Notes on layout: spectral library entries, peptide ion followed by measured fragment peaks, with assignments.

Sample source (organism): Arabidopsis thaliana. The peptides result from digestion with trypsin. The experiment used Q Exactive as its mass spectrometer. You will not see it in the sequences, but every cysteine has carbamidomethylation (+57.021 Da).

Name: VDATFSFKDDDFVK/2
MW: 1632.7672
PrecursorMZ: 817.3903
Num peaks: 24
369.173 12 b4-H2O
387.191 10 b4
393.255 8 y3
435.230 15
508.280 7 y4
621.258 7 b11^2+
624.302 16 y10^2+
674.837 11 y11^2+
710.352 14 y12^2+
720.324 6 y6-H2O
723.891 15
738.326 13 y6
767.854 12 y13^2+
866.425 21 y7
869.452 37
934.500 15
1012.529 38
1013.482 13 y8
1022.570 17
1079.592 38
1080.590 100
1100.527 55 y9
1241.548 25 b11
1247.596 46 y10
Assignment confidence: 99%